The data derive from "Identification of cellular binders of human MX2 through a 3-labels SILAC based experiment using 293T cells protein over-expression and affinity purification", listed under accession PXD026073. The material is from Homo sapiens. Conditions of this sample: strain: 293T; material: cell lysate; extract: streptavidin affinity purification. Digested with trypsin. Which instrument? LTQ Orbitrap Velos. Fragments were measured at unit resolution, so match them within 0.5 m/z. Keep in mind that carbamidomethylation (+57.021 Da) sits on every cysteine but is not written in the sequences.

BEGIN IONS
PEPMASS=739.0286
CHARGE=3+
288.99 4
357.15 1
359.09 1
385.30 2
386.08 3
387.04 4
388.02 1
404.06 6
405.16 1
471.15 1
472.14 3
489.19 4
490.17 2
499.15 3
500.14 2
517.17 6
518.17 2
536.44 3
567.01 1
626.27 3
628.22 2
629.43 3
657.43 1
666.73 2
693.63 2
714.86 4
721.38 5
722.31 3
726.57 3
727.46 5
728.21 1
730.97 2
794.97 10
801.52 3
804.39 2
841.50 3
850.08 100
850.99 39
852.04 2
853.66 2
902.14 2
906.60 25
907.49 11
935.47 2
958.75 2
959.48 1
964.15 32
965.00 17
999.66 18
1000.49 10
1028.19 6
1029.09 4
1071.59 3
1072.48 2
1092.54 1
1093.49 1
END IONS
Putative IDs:
#1 CGADIPSQEADK[Label:13C(6)15N(2)]MFFLIEK[Label:13C(6)15N(2)] | 99%
Mods: a heavy SILAC label on K12 and a heavy SILAC label on K19
Intensity explained: 59%
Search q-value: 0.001
Protein match: Interferon-induced GTP-binding protein Mx2 (MX2, P20592)
Protein positions: 407-425
Protein's organism: Homo sapiens
Residues whose order the peaks leave open: S7-E9, A10-D11, F14-K19
Fragment matches: b3 = 288.99, b4-H2O = 386.08, b4 = 404.06, b4 iso1 = 405.16, a5 = 489.19, b5-H2O = 499.15, b5 = 517.17, b5 iso1 = 518.17, y8^2+ = 536.44, y10^2+ = 629.43, y13^2+ = 801.52, y6 = 804.39, y14^2+ = 850.08, y15^2+ = 906.60, y7 = 935.47, y16^2+ = 964.15, y17^2+ = 999.66, y18^2+ = 1028.19, y8 = 1071.59, y8 iso1 = 1072.48